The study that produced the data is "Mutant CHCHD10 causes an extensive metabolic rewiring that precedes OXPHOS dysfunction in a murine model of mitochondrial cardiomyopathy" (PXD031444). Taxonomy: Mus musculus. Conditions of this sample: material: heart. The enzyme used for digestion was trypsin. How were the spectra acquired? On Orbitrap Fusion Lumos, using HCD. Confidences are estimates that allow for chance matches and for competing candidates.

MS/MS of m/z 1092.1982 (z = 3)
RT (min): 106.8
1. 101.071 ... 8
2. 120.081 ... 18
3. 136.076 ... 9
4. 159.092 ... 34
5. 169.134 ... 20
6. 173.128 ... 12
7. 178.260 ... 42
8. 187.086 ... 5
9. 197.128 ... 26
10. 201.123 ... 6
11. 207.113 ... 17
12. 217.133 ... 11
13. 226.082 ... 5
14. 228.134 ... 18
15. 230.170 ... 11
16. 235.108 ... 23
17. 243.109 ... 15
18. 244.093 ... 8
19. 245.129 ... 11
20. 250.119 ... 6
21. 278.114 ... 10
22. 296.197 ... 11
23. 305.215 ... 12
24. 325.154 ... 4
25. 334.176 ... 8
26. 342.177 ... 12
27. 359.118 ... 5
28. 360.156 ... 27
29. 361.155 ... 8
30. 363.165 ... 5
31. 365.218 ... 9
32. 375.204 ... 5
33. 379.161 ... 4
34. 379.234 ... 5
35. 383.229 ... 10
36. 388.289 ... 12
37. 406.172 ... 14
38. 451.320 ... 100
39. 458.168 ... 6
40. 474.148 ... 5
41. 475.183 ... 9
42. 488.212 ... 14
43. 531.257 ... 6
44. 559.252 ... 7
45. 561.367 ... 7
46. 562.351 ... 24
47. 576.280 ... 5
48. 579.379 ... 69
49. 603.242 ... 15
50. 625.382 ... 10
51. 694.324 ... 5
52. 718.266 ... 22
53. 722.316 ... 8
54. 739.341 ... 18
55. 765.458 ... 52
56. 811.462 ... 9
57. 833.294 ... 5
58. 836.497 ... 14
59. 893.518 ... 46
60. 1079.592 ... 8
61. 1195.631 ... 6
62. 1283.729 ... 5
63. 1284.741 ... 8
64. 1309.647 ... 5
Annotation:
451.320 y1+ +K[+304.2071]
579.379 y2+ +Q
765.458 y3+ +W
383.229 y3++
836.497 y4+ +A
893.518 y5+ +G
1079.592 y6+ +W
1309.647 y8+ +DD
235.108 b2+ +SF
334.176 b3+ +V
576.280 b5+ +QN
739.341 b6+ +Y
561.367 y2-H2O+
562.351 y2-NH3+
559.252 b5-NH3+
722.316 b6-NH3+
207.113 a2+
169.134 int. PV-CO
173.128 int. SI-CO
197.128 int. PV
201.123 int. SI
217.133 int. PF-CO
228.134 int. VQ
243.109 int. QN
244.093 int. DQ
245.129 int. PF
250.119 int. NY-CO
278.114 int. NY
296.197 int. PVV
342.177 int. VQN
359.118 int. DQD
360.156 int. DPF
375.204 int. FVQ
406.172 int. QNY
474.148 int. DQDD
475.183 int. DPFD
488.212 int. PFDQ
603.242 int. PFDQD
718.266 int. PFDQDD
101.071 imm(Q)
120.081 imm(F)
136.076 imm(Y)
159.092 imm(W)
305.215 whole tag
Best candidate: SFVQNYPVVSIEDPFDQDDWGAWQK[+304.2071]
Chance of being right: 90%
Formula: C145[13C]7H213N33[15N]2O46 | Calculated monoisotopic mass: 3273.5579 Da | Matched intensity: 82% | Bonds covered: 11 of 24 | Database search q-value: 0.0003 | Observed mass: 3273.573 Da | Stretches of unproven order: S1-F2, Q4-N5, P7-Q17